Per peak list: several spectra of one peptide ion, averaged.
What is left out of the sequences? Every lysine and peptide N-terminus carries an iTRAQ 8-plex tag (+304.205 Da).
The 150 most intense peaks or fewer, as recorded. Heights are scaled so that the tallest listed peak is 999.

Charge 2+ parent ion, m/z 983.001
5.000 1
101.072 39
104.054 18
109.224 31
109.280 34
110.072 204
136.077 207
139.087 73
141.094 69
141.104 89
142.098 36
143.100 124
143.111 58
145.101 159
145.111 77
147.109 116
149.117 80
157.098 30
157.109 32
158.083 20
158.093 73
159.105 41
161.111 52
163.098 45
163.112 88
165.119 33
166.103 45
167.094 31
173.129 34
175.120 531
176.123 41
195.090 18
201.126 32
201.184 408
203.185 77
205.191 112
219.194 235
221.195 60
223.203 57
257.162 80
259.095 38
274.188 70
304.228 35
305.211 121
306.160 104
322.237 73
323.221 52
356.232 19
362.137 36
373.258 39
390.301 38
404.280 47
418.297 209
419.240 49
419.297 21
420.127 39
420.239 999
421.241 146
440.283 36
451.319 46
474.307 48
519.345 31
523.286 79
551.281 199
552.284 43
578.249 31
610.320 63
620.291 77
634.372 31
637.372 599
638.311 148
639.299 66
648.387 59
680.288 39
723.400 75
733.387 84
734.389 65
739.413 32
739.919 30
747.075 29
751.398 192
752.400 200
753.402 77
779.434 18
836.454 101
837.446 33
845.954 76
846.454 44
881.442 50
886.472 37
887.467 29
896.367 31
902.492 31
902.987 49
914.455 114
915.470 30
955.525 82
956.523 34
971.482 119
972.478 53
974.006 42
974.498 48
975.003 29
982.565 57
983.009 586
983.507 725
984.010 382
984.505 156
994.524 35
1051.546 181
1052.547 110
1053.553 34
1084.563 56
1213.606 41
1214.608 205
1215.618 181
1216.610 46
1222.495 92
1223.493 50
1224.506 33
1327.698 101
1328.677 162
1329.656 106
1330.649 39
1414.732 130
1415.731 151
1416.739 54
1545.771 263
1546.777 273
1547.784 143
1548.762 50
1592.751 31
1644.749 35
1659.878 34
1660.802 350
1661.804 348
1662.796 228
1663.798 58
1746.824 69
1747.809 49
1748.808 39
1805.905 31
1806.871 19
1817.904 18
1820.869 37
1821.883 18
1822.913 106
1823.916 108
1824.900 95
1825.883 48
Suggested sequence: DMSLYGLEDYTVVR
Confidence: 0.99
Modifications: only the fixed ones
Explained intensity: 57%
From protein: Gamma-aminobutyraldehyde dehydrogenase (patD, P77674)
Residues: 455-468
Taxon: Escherichia coli
Marked peaks: b1 = 420.239, parent++ 13C = 983.507, y5 = 637.372, parent++ = 983.009, y1 = 175.120, parent++ 13C2 = 984.010, y13 13C = 1546.777, y13 = 1545.771, imm. Y = 136.077, y10 = 1214.608, y6 = 752.400, b2 = 551.281, b4 = 751.398, y10 13C = 1215.618, y9 = 1051.546, parent++ 13C3 = 984.505, y12 13C = 1415.731, b3 = 638.311, b1 13C = 421.241, y13 13C2 = 1547.784, y12 = 1414.732, whole tag = 305.211, b6 = 971.482, b5 = 914.455, y9 13C = 1052.547, y11 = 1327.698, b4-H2O = 733.387, y2-NH3 = 257.162, a2 = 523.286, y6 13C = 753.402, a4 = 723.400, y1-NH3 = 158.093, y2 = 274.188, b4-H2O 13C = 734.389, a3 = 610.320, b7 = 1084.563, y12 13C2 = 1416.739, b6 13C = 972.478, y13 13C3 = 1548.762, y7 = 881.442, parent-H2O++ 13C = 974.498, y4 = 474.307, y10 13C2 = 1216.610, b2 13C = 552.284, parent-H2O++ = 974.006, y1 13C = 176.123, b8 = 1213.606, y3 = 373.258, a5 = 886.472, y8 = 994.524, internal-SL-CO = 173.129, y9 13C2 = 1053.553, internal-SL = 201.126, y1-H2O = 157.109, b11 = 1592.751, b5 13C = 915.470, parent-H2O++ 13C2 = 975.003, a5 13C = 887.467, y3-NH3 = 356.232, imm. M = 104.054

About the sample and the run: The sample was prepared from Escherichia coli. How were the ions fragmented? By HCD.